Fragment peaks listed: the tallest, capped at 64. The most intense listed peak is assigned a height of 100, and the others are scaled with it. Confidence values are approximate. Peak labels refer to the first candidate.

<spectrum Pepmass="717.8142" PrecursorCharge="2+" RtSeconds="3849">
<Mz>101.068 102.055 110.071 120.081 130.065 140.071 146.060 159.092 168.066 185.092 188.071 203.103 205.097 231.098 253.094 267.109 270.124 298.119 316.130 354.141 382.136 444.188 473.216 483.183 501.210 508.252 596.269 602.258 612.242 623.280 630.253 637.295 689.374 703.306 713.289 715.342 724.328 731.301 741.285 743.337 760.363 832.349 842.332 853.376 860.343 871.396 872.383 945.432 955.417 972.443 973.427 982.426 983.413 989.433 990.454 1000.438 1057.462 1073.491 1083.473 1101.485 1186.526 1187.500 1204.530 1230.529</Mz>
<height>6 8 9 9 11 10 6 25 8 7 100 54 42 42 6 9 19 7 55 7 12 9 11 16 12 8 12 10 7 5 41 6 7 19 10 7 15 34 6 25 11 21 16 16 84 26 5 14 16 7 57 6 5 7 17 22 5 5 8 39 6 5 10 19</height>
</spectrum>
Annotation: 205.097 y1+ +W, 1057.462 y8+, 1204.530 y9+ +F, 231.098 b2+ +TE, 731.301 b6+, 860.343 b7+ +E, 973.427 b8+ +L, 1101.485 b9+ +Q, 1230.529 b10+ +E, 316.130 y2-H2O+, 444.188 y3-H2O+, 1186.526 y9-H2O+, 1187.500 y9-NH3+, 713.289 b6-H2O+, 842.332 b7-H2O+, 955.417 b8-H2O+, 1083.473 b9-H2O+, 203.103 a2+, 703.306 a6+, 832.349 a7+, 945.432 a8+, 1073.491 a9+, 253.094 int. DH, 267.109 int. HE, 354.141 int. TDH, 382.136 int. DHE, 483.183 int. TDHE, 501.210 int. FTDH, 508.252 int. HELQ, 102.055 immonium E, 110.071 immonium H, 120.081 immonium F, 159.092 immonium W
Best match: TEFTDHELQEW
Reliability: firm, 99%
Elemental formula: C64H87N15O23
Error: +2.7 ppm
Share of listed intensity explained: 61%
Cleavages seen: 7 of 10
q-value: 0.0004
From protein: Hippocalcin-like protein 1 (HPCAL1, P37235)
Residues: 20-30
Species: Homo sapiens
Measured neutral mass: 1433.614 Da

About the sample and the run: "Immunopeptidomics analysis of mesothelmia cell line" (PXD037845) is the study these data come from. Source species: Homo sapiens. Protease treatment was omitted before the peptides were measured. The mass spectrometer used for acquisition was Orbitrap Fusion.